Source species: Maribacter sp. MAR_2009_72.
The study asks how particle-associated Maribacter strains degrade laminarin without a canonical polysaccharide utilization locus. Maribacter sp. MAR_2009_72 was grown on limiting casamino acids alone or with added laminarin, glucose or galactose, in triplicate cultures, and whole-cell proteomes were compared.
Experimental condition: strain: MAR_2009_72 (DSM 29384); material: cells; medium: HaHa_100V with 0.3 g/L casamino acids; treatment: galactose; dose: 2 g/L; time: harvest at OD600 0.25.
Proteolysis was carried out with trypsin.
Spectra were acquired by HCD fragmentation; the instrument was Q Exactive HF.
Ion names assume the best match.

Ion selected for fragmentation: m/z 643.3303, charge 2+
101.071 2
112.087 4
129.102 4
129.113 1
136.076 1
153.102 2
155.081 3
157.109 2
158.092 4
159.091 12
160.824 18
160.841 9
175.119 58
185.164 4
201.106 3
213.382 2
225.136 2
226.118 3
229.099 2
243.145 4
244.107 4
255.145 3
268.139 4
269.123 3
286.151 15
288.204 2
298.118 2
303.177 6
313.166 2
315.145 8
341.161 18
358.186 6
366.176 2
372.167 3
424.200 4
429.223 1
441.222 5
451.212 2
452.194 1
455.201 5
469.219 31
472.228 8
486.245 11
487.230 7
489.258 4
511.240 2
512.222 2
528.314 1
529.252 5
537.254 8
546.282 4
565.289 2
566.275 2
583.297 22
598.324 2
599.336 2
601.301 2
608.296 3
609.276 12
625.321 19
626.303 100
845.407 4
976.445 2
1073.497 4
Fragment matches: y1 +R at 175.119, y2 +L at 288.204, y7 at 845.407, y8 +M at 976.445, y9 +P at 1073.497, y9++ at 537.254, y1-H2O at 157.109, y1-NH3 at 158.092, a2 at 185.164, immonium Q at 101.071, immonium R-NH3 at 112.087, immonium R at 129.113
Best hit: VIPMNQEGELR
Probability: 0.99
Lower-ranked matches: nothing close
PTMs: none
Chemical formula: C54H92N16O18S
Matched intensity: 20%
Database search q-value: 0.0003
Neutral mass: 1284.646 Da
Order not fixed by the main ion series: V1-I2, N5-E9